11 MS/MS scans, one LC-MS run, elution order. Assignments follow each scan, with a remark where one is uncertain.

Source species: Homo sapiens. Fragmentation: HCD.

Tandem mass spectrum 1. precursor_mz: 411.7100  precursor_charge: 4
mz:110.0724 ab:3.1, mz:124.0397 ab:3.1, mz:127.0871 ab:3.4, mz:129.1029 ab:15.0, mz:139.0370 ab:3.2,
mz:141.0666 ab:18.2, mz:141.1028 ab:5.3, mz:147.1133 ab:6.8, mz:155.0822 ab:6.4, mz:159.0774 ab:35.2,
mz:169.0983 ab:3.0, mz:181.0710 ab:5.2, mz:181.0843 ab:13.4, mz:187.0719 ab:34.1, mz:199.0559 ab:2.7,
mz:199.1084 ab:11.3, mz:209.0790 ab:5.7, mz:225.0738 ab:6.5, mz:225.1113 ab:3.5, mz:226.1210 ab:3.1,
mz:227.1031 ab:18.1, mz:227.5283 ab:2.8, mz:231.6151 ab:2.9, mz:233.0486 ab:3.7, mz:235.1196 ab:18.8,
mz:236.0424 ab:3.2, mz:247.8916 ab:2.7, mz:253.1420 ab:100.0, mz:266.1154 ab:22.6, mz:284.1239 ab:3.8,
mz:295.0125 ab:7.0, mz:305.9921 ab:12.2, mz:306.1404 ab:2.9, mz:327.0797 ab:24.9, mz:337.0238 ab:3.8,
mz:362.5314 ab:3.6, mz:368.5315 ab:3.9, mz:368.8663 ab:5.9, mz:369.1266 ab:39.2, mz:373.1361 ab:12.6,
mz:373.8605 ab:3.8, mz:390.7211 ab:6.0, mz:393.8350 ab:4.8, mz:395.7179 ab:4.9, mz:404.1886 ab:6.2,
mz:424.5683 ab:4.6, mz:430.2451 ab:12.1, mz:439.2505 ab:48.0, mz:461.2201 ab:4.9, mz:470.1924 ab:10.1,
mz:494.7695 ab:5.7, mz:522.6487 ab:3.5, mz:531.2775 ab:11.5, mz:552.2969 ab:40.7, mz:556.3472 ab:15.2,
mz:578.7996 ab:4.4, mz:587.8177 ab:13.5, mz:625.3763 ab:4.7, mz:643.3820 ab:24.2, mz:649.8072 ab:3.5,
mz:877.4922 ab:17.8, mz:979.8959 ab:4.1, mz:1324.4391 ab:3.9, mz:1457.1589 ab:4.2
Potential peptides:
1. GEEGPAPEPHSPPSKK: 0.90
Formula: C71H110N20O25 | Error: +9.6 ppm | Bond coverage: 9 of 15 | Protein: Proline-rich transmembrane protein 2 (PRRT2, Q7Z6L0)
What each peak is:
m/z 147.1133: y1
m/z 556.3472: y5
m/z 643.3820: y6
m/z 390.7211: y7++
m/z 877.4922: y8
m/z 439.2505: y8++
m/z 552.2969: y10++
m/z 368.5315: y10+++
m/z 587.8177: y11++
m/z 424.5683: y12+++
m/z 187.0719: b2
m/z 373.1361: b4
m/z 470.1924: b5
m/z 129.1029: y1-H2O
m/z 625.3763: y6-H2O
m/z 430.2451: y8-H2O++
m/z 494.7695: y9-H2O++
m/z 159.0774: a2
m/z 127.0871: int GP-CO
m/z 141.1028: int PA-CO
m/z 155.0822: int GP
m/z 169.0983: int PA
m/z 199.1084: int PE-CO
m/z 226.1210: int GPA
m/z 227.1031: int PE
m/z 235.1196: int PH
m/z 266.1154: int EGP-H2O
m/z 284.1239: int EGP
m/z 110.0724: immonium H

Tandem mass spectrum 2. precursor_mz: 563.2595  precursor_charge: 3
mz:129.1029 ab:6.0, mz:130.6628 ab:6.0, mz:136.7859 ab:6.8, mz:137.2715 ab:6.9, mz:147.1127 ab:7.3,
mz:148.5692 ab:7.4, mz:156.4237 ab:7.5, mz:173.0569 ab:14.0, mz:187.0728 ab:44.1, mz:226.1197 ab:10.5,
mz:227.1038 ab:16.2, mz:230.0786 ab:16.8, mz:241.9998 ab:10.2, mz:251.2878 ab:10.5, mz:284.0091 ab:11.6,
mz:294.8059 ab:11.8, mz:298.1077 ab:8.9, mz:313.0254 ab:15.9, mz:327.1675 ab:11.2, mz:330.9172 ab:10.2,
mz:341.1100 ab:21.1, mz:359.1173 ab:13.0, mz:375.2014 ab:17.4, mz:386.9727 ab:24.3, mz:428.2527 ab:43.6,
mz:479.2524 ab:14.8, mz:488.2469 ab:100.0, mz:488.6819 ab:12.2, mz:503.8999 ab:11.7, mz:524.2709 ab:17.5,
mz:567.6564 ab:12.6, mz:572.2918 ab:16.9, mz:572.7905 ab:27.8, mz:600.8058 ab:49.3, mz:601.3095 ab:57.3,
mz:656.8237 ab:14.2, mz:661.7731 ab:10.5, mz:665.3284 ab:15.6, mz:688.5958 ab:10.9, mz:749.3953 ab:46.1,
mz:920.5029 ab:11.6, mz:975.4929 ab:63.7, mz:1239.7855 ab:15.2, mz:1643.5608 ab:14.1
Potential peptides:
1. GDGEEGPAPEPHSPPSK: 0.99
Formula: C71H106N20O28 | Error: +4.8 ppm | Bond coverage: 9 of 16 | Protein: Proline-rich transmembrane protein 2 (PRRT2, Q7Z6L0)
What each peak is:
m/z 147.1127: y1
m/z 428.2527: y4
m/z 749.3953: y7
m/z 375.2014: y7++
m/z 975.4929: y9
m/z 488.2469: y9++
m/z 572.2918: y11++
m/z 600.8058: y12++
m/z 665.3284: y13++
m/z 173.0569: b2
m/z 230.0786: b3
m/z 359.1173: b4
m/z 129.1029: y1-H2O
m/z 479.2524: y9-H2O++
m/z 656.8237: y13-NH3++
m/z 341.1100: b4-H2O
m/z 187.0728: int GE
m/z 226.1197: int GPA
m/z 227.1038: int PE
m/z 601.3095: y12++ M+1

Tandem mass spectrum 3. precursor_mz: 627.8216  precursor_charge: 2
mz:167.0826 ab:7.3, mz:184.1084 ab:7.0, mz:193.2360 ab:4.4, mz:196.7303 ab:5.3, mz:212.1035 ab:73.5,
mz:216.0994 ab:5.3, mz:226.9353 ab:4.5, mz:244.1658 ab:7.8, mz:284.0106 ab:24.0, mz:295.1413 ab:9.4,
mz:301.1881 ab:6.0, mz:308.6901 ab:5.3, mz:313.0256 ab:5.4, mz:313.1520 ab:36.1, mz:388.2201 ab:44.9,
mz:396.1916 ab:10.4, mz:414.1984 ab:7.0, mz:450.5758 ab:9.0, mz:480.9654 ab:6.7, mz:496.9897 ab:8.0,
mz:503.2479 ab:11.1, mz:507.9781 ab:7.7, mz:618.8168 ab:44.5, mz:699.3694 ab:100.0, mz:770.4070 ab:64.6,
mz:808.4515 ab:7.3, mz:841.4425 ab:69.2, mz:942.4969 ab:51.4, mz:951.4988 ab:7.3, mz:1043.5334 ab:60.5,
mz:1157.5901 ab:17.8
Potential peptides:
1. PNTTAAPVDSGPK: 0.99
Formula: C53H87N15O20 | Error: +2.8 ppm | Bond coverage: 10 of 12 | Protein: Proline-rich transmembrane protein 2 (PRRT2, Q7Z6L0)
What each peak is:
m/z 244.1658: y2
m/z 301.1881: y3
m/z 388.2201: y4
m/z 503.2479: y5
m/z 699.3694: y7
m/z 770.4070: y8
m/z 841.4425: y9
m/z 942.4969: y10
m/z 1043.5334: y11
m/z 1157.5901: y12
m/z 212.1035: b2
m/z 313.1520: b3
m/z 414.1984: b4
m/z 295.1413: b3-H2O
m/z 396.1916: b4-H2O
m/z 184.1084: a2
m/z 618.8168: prec-H2O++
m/z 216.0994: int NT

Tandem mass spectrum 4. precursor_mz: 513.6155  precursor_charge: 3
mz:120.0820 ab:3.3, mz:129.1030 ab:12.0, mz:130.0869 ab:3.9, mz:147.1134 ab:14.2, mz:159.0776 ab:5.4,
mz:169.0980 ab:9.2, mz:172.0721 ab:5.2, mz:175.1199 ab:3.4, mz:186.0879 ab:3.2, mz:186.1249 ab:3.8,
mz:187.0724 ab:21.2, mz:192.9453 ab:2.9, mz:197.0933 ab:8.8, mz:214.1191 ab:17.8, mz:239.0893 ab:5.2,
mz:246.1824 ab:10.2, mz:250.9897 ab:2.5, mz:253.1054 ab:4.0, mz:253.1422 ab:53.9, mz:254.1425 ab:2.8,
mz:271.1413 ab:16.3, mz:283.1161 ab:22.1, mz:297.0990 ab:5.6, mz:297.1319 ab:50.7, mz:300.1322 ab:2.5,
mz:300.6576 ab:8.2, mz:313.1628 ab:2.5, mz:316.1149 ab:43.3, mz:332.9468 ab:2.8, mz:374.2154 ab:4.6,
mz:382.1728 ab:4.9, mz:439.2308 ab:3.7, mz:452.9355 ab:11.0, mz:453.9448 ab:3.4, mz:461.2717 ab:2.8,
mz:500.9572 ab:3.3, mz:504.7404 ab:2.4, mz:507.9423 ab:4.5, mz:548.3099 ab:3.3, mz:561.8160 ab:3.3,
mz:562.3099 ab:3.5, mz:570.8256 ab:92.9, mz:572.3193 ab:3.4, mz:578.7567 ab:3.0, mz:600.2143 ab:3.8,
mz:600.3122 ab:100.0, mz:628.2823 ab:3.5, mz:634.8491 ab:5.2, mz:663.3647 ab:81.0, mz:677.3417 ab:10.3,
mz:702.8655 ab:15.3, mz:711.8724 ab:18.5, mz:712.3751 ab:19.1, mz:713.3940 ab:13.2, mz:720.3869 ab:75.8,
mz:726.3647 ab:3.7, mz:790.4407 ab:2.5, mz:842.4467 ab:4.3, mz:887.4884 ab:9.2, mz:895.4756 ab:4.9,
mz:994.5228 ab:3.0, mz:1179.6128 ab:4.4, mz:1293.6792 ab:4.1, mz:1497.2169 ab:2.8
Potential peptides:
1. VNGQPRPLESSQVK: 0.99
Formula: C65H111N21O22 | Error: +2.2 ppm | Bond coverage: 11 of 13 | Protein: Protein TFG (TFG, Q92734)
What each peak is:
m/z 147.1134: y1
m/z 246.1824: y2
m/z 461.2717: y4
m/z 548.3099: y5
m/z 677.3417: y6
m/z 790.4407: y7
m/z 887.4884: y8
m/z 570.8256: y10++
m/z 634.8491: y11++
m/z 663.3647: y12++
m/z 720.3869: y13++
m/z 214.1191: b2
m/z 271.1413: b3
m/z 129.1030: y1-H2O
m/z 130.0869: y1-NH3
m/z 561.8160: y10-H2O++
m/z 562.3099: y10-NH3++
m/z 711.8724: y13-NH3++
m/z 197.0933: b2-NH3
m/z 382.1728: b4-NH3
m/z 186.1249: a2
m/z 507.9423: prec-NH3+++
m/z 172.0721: int NG
m/z 186.0879: int GQ
m/z 300.1322: int NGQ
m/z 712.3751: y13-NH3++ M+1

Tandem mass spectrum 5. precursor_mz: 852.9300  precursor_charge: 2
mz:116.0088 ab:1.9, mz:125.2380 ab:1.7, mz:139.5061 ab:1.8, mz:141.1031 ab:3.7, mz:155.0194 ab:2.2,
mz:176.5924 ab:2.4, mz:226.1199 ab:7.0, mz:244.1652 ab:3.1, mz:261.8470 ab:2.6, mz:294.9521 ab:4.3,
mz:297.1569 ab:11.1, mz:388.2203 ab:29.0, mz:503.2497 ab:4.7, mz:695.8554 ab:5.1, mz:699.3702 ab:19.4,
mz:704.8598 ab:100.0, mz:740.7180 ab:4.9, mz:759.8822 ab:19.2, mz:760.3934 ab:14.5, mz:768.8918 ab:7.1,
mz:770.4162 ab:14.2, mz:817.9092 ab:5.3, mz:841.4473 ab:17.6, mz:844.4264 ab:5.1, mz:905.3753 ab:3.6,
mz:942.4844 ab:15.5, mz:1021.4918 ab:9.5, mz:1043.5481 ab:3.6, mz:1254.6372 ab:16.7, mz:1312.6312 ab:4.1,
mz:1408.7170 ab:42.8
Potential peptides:
1. APQPGPNTTAAPVDSGPK: 0.99
Formula: C73H117N21O26 | Error: -1.4 ppm | Bond coverage: 11 of 17 | Protein: Proline-rich transmembrane protein 2 (PRRT2, Q7Z6L0)
What each peak is:
m/z 244.1652: y2
m/z 388.2203: y4
m/z 503.2497: y5
m/z 699.3702: y7
m/z 770.4162: y8
m/z 841.4473: y9
m/z 942.4844: y10
m/z 1043.5481: y11
m/z 1254.6372: y13
m/z 1408.7170: y15
m/z 704.8598: y15++
m/z 768.8918: y16++
m/z 297.1569: b3
m/z 695.8554: y15-H2O++
m/z 759.8822: y16-H2O++
m/z 141.1031: a2
m/z 844.4264: prec-NH3++
m/z 226.1199: int PQ

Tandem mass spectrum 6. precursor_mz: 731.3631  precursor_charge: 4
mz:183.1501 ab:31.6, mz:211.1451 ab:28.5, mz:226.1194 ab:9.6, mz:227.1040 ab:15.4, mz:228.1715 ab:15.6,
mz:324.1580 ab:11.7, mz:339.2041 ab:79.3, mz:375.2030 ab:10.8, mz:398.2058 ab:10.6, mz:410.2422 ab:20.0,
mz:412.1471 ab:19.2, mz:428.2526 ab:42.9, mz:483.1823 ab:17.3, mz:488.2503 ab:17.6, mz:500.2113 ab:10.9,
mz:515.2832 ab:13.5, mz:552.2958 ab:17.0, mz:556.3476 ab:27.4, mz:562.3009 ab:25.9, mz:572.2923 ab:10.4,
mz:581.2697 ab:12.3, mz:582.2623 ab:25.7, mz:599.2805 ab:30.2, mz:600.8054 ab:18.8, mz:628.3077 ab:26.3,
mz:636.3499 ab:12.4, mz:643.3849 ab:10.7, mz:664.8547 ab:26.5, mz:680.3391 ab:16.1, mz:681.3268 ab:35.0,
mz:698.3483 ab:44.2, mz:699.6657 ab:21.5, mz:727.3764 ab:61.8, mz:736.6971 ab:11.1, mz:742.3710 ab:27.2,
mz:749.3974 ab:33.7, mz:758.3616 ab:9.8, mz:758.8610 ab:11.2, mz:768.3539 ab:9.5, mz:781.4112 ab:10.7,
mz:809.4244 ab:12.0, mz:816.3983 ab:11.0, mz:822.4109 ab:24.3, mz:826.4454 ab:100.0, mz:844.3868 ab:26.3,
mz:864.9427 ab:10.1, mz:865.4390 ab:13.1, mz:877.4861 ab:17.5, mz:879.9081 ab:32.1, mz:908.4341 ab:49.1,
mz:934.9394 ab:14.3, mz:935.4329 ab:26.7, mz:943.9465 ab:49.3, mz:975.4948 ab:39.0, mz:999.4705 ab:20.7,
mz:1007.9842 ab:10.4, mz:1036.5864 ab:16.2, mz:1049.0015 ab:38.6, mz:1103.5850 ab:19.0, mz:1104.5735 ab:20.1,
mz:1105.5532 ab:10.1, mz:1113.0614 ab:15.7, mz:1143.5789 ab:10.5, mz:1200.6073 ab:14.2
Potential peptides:
1. KQENGAVVPLQAGDGEEGPAPEPHSPPSK: 0.85
Formula: C125H196N36O45 | Error: +2.7 ppm | Bond coverage: 13 of 28 | Protein: Proline-rich transmembrane protein 2 (PRRT2, Q7Z6L0)
What each peak is:
m/z 428.2526: y4
m/z 515.2832: y5
m/z 749.3974: y7
m/z 375.2030: y7++
m/z 975.4948: y9
m/z 488.2503: y9++
m/z 1143.5789: y11
m/z 572.2923: y11++
m/z 1200.6073: y12
m/z 600.8054: y12++
m/z 758.3616: y15++
m/z 844.3868: y17++
m/z 879.9081: y18++
m/z 1049.0015: y21++
m/z 699.6657: y21+++
m/z 628.3077: b6
m/z 727.3764: b7
m/z 826.4454: b8
m/z 1036.5864: b10
m/z 410.2422: y4-H2O
m/z 809.4244: b8-NH3
m/z 183.1501: int PL-CO
m/z 211.1451: int PL
m/z 226.1194: int GPA
m/z 227.1040: int PE
m/z 324.1580: int PEP
m/z 339.2041: int PLQ
m/z 758.8610: y15++ M+1

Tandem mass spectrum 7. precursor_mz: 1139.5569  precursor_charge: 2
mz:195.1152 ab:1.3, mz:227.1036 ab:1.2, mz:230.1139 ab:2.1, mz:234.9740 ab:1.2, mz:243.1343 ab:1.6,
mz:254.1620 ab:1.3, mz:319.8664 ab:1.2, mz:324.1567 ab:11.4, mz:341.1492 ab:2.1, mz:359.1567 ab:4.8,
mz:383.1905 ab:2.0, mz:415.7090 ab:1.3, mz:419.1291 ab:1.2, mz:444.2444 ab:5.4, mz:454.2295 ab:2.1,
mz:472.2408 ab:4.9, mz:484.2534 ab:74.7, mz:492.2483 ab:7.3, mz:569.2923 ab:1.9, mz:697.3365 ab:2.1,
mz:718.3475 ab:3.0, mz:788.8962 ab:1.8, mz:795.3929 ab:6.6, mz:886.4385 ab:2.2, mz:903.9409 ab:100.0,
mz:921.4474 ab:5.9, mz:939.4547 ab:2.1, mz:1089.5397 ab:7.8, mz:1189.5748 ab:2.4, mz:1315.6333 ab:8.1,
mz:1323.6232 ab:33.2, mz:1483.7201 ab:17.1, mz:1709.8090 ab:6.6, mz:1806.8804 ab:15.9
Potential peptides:
1. LESAAPPEPAPEPAPQPDPRPD: 0.90
Formula: C100H152N26O35 | Error: +3.5 ppm | Bond coverage: 9 of 21 | Protein: Proline-rich transmembrane protein 2 (PRRT2, Q7Z6L0)
What each peak is:
m/z 484.2534: y4
m/z 921.4474: y8
m/z 1089.5397: y10
m/z 1315.6333: y12
m/z 1483.7201: y14
m/z 1709.8090: y16
m/z 1806.8804: y17
m/z 903.9409: y17++
m/z 939.4547: y18++
m/z 243.1343: b2
m/z 472.2408: b5
m/z 569.2923: b6
m/z 795.3929: b8
m/z 1189.5748: b12
m/z 383.1905: b4-H2O
m/z 454.2295: b5-H2O
m/z 444.2444: a5
m/z 195.1152: int PP
m/z 227.1036: int PE
m/z 230.1139: int SAA
m/z 254.1620: int PR
m/z 324.1567: int PPE
m/z 341.1492: int QPD
m/z 359.1567: int ESAA
m/z 492.2483: int PPEPA

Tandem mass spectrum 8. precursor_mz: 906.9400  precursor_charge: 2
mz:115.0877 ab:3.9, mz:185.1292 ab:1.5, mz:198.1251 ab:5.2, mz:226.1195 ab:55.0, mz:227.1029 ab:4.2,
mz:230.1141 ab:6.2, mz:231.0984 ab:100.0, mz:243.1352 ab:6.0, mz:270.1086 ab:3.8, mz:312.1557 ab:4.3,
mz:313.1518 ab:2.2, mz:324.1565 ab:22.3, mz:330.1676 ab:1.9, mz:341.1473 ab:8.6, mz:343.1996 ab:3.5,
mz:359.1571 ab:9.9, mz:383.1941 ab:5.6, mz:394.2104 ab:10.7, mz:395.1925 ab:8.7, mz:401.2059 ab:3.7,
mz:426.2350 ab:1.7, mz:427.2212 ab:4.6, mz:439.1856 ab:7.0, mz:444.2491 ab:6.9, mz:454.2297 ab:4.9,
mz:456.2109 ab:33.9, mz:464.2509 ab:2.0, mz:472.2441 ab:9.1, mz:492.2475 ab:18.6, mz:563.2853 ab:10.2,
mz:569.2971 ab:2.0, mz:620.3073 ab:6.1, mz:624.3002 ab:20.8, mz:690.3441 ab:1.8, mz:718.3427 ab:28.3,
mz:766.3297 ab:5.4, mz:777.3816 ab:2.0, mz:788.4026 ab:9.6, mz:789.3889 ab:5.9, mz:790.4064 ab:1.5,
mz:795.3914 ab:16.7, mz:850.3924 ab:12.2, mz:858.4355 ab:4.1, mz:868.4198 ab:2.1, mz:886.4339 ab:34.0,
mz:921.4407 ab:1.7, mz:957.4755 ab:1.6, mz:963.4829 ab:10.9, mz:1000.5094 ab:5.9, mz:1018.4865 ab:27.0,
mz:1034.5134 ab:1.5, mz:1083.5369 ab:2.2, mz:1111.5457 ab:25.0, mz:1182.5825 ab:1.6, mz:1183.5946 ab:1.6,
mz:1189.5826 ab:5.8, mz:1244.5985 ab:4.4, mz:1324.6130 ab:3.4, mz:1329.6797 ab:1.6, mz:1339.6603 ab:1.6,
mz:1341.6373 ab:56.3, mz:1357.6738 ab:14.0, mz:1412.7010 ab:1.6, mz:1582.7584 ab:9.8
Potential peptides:
1. LESAAPPEPAPEPAPQPD: 0.99
Formula: C80H121N19O29 | Error: +4.2 ppm | Bond coverage: 12 of 17 | Protein: Proline-rich transmembrane protein 2 (PRRT2, Q7Z6L0)
What each peak is:
m/z 231.0984: y2
m/z 359.1571: y3
m/z 456.2109: y4
m/z 624.3002: y6
m/z 850.3924: y8
m/z 921.4407: y9
m/z 1018.4865: y10
m/z 1244.5985: y12
m/z 1341.6373: y13
m/z 243.1352: b2
m/z 330.1676: b3
m/z 401.2059: b4
m/z 472.2441: b5
m/z 569.2971: b6
m/z 795.3914: b8
m/z 963.4829: b10
m/z 1189.5826: b12
m/z 1357.6738: b14
m/z 1582.7584: b16
m/z 341.1473: y3-H2O
m/z 439.1856: y4-NH3
m/z 1324.6130: y13-NH3
m/z 312.1557: b3-H2O
m/z 383.1941: b4-H2O
m/z 454.2297: b5-H2O
m/z 777.3816: b8-H2O
m/z 1339.6603: b14-H2O
m/z 444.2491: a5
m/z 1329.6797: a14
m/z 198.1251: int PQ-CO
m/z 226.1195: int PQ
m/z 227.1029: int PE
m/z 230.1141: int SAA
m/z 324.1565: int PPE
m/z 394.2104: int PAPQ
m/z 395.1925: int APPE
m/z 492.2475: int PPEPA
m/z 563.2853: int PAPEPA
m/z 620.3073: int PEPAPQ

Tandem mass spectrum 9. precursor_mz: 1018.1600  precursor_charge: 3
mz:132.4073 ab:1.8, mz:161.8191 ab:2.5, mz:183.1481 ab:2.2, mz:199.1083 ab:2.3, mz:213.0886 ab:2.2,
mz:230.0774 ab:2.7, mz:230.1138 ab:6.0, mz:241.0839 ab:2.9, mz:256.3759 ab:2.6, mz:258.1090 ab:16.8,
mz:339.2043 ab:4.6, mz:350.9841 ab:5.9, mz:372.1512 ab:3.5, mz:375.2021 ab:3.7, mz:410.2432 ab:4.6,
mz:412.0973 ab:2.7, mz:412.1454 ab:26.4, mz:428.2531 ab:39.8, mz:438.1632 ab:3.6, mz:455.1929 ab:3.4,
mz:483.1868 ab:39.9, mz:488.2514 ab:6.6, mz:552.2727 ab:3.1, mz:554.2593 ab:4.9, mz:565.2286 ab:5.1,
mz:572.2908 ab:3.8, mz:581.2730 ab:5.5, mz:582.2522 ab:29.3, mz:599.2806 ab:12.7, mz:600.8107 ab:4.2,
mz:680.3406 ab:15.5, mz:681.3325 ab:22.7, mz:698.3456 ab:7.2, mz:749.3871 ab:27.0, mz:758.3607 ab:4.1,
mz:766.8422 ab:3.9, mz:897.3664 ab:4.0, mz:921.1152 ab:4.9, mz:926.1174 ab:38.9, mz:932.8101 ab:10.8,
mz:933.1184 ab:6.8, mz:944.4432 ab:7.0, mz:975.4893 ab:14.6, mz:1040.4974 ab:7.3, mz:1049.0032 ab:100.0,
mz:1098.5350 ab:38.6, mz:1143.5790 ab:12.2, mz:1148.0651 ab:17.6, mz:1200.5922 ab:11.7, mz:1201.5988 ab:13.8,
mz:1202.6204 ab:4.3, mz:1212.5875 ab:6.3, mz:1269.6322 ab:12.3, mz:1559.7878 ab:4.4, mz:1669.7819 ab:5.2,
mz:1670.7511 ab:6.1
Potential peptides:
1. EKQEN(+0.98)GAVVPLQAGDGEEGPAPEPHSPPSK: 0.80
What each peak is:
m/z 428.2531: y4
m/z 749.3871: y7
m/z 375.2021: y7++
m/z 975.4893: y9
m/z 488.2514: y9++
m/z 1143.5790: y11
m/z 572.2908: y11++
m/z 1200.5922: y12
m/z 600.8107: y12++
m/z 758.3607: y15++
m/z 1049.0032: y21++
m/z 1098.5350: y22++
m/z 1148.0651: y23++
m/z 1269.6322: y26++
m/z 410.2432: y4-H2O
m/z 1670.7511: y17-NH3
m/z 1040.4974: y21-NH3++
m/z 230.0774: int GDG
m/z 230.1138: int QE-CO
m/z 258.1090: int QE
m/z 339.2043: int PLQ
m/z 372.1512: int QAGD
m/z 1201.5988: y12 M+1

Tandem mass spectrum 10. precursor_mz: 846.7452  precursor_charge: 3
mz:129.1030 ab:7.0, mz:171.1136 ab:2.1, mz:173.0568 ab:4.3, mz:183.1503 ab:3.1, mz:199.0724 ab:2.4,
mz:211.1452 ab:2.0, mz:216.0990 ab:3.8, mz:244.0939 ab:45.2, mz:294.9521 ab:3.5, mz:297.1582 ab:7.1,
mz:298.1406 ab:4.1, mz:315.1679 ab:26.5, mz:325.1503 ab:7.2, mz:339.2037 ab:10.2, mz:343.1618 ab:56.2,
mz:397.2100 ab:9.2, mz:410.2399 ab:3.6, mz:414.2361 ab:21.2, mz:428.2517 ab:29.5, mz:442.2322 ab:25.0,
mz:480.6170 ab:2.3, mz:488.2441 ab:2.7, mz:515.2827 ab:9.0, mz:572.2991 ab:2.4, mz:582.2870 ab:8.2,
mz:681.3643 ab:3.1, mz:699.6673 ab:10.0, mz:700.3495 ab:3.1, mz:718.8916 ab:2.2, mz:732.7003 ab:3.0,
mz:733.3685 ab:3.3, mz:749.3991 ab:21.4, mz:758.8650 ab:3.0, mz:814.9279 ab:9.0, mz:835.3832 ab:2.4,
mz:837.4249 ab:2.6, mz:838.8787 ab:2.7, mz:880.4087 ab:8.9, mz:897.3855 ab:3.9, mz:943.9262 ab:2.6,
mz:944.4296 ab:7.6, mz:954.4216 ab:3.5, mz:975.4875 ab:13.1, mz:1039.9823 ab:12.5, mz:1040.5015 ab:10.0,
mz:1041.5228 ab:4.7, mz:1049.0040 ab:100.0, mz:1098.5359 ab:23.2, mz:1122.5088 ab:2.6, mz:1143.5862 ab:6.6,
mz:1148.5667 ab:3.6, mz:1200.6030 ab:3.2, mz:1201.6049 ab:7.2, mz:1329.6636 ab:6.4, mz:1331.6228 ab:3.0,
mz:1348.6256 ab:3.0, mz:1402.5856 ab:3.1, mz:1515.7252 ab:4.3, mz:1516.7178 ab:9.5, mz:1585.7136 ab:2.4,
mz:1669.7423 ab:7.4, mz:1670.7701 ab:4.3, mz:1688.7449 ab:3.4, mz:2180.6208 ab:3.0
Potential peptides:
1. N(+0.98)GAVVPLQAGDGEEGPAPEPHSPPSK: 0.99
Formula: C109H168N30O40 | Error: +4.1 ppm | Bond coverage: 13 of 25 | Protein: Proline-rich transmembrane protein 2 (PRRT2, Q7Z6L0)
What each peak is:
m/z 428.2517: y4
m/z 515.2827: y5
m/z 749.3991: y7
m/z 975.4875: y9
m/z 488.2441: y9++
m/z 1143.5862: y11
m/z 572.2991: y11++
m/z 1200.6030: y12
m/z 1329.6636: y13
m/z 1515.7252: y15
m/z 943.9262: y19++
m/z 1049.0040: y21++
m/z 1098.5359: y22++
m/z 173.0568: b2
m/z 244.0939: b3
m/z 343.1618: b4
m/z 442.2322: b5
m/z 129.1030: y1-H2O
m/z 410.2399: y4-H2O
m/z 1669.7423: y17-H2O
m/z 835.3832: y17-H2O++
m/z 1039.9823: y21-H2O++
m/z 1040.5015: y21-NH3++
m/z 325.1503: b4-H2O
m/z 216.0990: a3
m/z 315.1679: a4
m/z 414.2361: a5
m/z 171.1136: int AV
m/z 183.1503: int PL-CO
m/z 211.1452: int PL
m/z 298.1406: int APE
m/z 339.2037: int PLQ
m/z 582.2870: int PLQAGD

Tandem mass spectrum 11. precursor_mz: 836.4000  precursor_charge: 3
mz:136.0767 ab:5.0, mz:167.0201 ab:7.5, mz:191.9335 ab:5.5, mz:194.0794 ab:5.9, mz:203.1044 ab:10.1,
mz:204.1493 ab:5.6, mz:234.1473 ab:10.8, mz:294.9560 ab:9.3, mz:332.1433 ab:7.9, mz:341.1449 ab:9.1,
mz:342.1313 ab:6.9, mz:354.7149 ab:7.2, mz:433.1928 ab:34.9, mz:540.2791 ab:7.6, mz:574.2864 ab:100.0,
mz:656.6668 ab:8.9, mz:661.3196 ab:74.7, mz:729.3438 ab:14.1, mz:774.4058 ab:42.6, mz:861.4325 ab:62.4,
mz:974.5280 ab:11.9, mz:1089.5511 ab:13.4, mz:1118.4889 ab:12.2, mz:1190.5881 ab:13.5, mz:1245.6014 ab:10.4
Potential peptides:
1. TTETPAGASETAQATDLSLSPGGESK via the M+1 peak: 0.90
Formula: C102H168N28O45 | Bond coverage: 12 of 25 | Protein: Proline-rich transmembrane protein 2 (PRRT2, Q7Z6L0)
What each peak is:
m/z 234.1473: y2
m/z 574.2864: y6
m/z 661.3196: y7
m/z 774.4058: y8
m/z 861.4325: y9
m/z 974.5280: y10
m/z 1089.5511: y11
m/z 1190.5881: y12
m/z 203.1044: b2
m/z 332.1433: b3
m/z 433.1928: b4
m/z 729.3438: b8
m/z 341.1449: int PGGE